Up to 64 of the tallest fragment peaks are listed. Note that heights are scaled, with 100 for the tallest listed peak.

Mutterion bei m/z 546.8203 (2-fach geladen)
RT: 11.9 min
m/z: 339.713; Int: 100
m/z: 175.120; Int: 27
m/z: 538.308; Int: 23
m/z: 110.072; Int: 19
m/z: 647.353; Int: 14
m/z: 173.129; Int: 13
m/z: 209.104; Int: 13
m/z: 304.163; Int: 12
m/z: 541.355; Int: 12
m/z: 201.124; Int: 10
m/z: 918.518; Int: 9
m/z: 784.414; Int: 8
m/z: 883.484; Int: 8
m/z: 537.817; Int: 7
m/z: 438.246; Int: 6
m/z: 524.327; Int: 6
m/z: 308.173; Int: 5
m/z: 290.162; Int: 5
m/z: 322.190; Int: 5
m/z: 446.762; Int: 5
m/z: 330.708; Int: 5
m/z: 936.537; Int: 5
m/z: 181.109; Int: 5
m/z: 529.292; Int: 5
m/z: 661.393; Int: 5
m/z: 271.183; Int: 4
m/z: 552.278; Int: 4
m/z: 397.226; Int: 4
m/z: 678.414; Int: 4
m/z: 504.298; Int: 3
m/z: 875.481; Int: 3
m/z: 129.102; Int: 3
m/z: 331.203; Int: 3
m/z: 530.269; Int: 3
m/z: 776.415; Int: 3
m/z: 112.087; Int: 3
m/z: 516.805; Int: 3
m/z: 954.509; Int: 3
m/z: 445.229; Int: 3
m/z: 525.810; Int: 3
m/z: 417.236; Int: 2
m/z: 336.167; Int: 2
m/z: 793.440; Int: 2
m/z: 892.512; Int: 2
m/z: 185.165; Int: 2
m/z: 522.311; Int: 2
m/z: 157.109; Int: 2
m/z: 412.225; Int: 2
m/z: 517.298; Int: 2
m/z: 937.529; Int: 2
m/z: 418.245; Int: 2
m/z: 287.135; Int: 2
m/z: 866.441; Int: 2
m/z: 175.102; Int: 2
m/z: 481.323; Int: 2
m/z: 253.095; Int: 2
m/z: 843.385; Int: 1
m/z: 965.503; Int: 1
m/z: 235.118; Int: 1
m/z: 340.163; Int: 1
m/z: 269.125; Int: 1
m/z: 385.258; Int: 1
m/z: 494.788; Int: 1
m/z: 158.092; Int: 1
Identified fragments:
y1 +R 175.120
y4 +PLR 541.355
y4^2 271.183
y5 +H 678.414
y5^2 339.713
y6 +D 793.440
y6^2 397.226
y7 +V 892.512
y7^2 446.762
b2 +SI 201.124
b5 +VDH 552.278
b8 +PLR 918.518
y1-18 157.109
y1-17 158.092
y4-17 524.327
y5-17 661.393
y5-17^2 331.203
y6-17 776.415
y7-17 875.481
y7-17^2 438.246
y8-17^2 494.788
a2 173.129
precursor-18^2 537.817
precursor-17^2 538.308
internal-HP 235.118
internal-DH 253.095
H immonium 110.072
R-17 immonium 112.087
Leading candidate: SIVDHPLRR
Match probability: 99%
Close rivals: n/a
Formula: C47H81N17O13
Theoretical neutral mass: 1091.6200 Da
Share of listed intensity explained: 66%
Bond coverage: 5 of 8
Source protein: Fumarate hydratase subunit alpha (SAMN02745219_00424, A0A1M6BKT2)
Residues: 109-117
Residues the ladder does not order: S1-I2, P6-R8
Likely interfering peptide: HAVHPVEFR (2+, m/z 546.29): b2 209.104, b3 308.173, y2 322.190, b4 445.229, y5 647.353, y6 784.414, y7 883.484

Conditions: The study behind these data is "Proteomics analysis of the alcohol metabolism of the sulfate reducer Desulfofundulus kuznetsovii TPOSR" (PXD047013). The sample originates from Desulfofundulus sp. TPOSR. Recorded for this sample: strain: TPOSR (DSM 110707); genome: GCF_011393055.1; material: cells; treatment: lactate (20 mM) as electron donor; time: mid-exponential phase. Proteins were cut into peptides with trypsin. Instrument: Orbitrap Exploris 480; fragmentation: HCD.